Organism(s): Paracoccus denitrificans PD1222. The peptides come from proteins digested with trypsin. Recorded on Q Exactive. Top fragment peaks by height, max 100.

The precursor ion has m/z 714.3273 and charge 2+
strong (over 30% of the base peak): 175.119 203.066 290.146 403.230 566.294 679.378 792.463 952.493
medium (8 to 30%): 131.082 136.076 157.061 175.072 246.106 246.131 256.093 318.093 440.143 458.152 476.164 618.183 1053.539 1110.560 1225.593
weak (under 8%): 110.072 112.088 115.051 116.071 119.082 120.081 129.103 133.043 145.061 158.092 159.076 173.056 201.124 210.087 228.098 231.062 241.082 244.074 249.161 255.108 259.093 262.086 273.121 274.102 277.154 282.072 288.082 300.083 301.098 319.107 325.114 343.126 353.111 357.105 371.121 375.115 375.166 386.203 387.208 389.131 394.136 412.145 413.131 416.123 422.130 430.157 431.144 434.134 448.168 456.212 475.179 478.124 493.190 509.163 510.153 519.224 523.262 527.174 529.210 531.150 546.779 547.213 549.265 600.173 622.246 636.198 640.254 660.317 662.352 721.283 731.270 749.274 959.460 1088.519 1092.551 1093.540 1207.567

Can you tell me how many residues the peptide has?
It contains 12 residues.

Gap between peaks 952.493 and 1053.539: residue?
The spacing of 101.046 matches threonine (T), whose residue mass is 101.048.

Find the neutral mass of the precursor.
1426.640 Da, calculated as (m/z − 1.00728) × 2.

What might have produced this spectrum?
SDDGTC(cam)ILYIDR [99%]

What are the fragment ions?
175.119  y1
290.146  y2
403.230  y3
566.294  y4
679.378  y5
792.463  y6
952.493  y7
1053.539  y8
1110.560  y9
1225.593  y10
203.066  b2
318.093  b3
375.115  b4
476.164  b5
636.198  b6
749.274  b7
158.092  y1-NH3
273.121  y2-NH3
386.203  y3-NH3
549.265  y4-NH3
662.352  y5-NH3
1092.551  y9-H2O
1093.540  y9-NH3
546.779  y9-H2O²⁺
300.083  b3-H2O
357.105  b4-H2O
458.152  b5-H2O
618.183  b6-H2O
731.270  b7-H2O
175.072  a2
448.168  a5
721.283  a7
131.082  internal GT-CO
145.061  internal DG-CO
159.076  internal GT
173.056  internal DG
231.062  internal DD
244.074  internal TC(cam)-H2O
249.161  internal LY-CO
256.093  internal DGT-H2O
262.086  internal TC(cam)
274.102  internal DGT
277.154  internal LY
288.082  internal DDG
301.098  internal GTC(cam)-H2O
319.107  internal GTC(cam)
387.208  internal C(cam)IL
389.131  internal DDGT
434.134  internal DGTC(cam)
112.088  immonium R-NH3
133.043  immonium C(cam)
136.076  immonium Y